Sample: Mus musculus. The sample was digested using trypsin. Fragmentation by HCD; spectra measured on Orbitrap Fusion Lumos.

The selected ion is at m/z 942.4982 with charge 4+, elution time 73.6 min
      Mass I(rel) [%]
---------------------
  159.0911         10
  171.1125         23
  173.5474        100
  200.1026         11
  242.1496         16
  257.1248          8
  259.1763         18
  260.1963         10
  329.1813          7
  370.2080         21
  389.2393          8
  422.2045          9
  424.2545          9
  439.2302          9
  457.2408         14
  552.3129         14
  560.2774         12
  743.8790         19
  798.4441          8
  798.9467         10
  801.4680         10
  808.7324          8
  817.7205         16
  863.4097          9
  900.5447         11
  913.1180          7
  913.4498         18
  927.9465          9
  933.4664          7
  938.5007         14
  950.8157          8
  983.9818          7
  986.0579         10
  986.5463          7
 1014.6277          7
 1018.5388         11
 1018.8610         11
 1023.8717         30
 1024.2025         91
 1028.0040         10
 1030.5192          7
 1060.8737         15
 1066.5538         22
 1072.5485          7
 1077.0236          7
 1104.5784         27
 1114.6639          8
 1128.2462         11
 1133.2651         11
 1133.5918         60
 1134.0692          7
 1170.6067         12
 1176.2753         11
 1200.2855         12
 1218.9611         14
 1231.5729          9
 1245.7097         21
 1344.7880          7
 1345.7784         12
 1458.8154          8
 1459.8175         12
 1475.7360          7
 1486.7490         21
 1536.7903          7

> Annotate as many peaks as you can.
260.1963 is y2 | 389.2393 is y3 | 801.4680 is y7 | 900.5447 is y8 | 1114.6639 is y10 | 1245.7097 is y11 | 1344.7880 is y12 | 1458.8154 is y13 | 798.4441 is y14++ | 986.0579 is y17++ | 1486.7490 is y26++ | 1023.8717 is y27+++ | 1066.5538 is y28+++ | 1133.2651 is y30+++ | 171.1125 is b2 | 242.1496 is b3 | 370.2080 is b4 | 457.2408 is b5 | 439.2302 is b5-H2O | 552.3129 is b6-H2O | 257.1248 is int. GAQ | 329.1813 is int. QSI | 798.9467 is y14++ isotope | 1024.2025 is y27+++ isotope | 1459.8175 is y13 isotope

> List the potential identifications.
LGAQSIQPTANLDRTDDLVYHNVMTLVEAVLELK
Certainty: 99%

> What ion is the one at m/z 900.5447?
The m/z 900.5447 peak is y8, meaning the last 8 residues (VEAVLELK), charge 1+.

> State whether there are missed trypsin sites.
Yes; the enzyme missed 1, after R14.